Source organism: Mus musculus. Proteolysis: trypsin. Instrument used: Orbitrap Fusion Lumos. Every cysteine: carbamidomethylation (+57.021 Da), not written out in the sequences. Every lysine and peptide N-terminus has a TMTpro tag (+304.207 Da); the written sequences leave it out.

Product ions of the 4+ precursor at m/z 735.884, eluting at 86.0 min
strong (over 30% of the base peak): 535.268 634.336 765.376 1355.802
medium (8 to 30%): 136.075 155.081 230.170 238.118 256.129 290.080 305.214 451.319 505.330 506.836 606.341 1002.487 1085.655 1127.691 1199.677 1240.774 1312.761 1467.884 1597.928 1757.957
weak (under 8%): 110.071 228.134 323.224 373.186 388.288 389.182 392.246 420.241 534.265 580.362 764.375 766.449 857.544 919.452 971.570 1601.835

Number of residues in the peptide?
It has 17 residues.

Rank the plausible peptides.
DDVMPGTYCEIDLDKEK
Confidence in the match: 99%

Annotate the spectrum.
Imm-Y 136.08, PG internal 155.08, PGT-H2O internal 238.12, PGT internal 256.13, CE internal 290.08, cleaved tag 305.21, a1 392.25, b1 420.24, y1 451.32, y3 2+ 506.84, b2 535.27, y2 580.36, a3 606.34, b3 634.34, b4 765.38, b6 919.45, b7-H2O 1002.49, y4 1127.69, y5 1240.77, y6 1355.80, y8 1597.93, y9 1757.96

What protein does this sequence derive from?
Transmembrane 9 superfamily member 3 (Tm9sf3, Q9ET30), residues 98 to 114.

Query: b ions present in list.
b1, b2, b3, b4 and b6.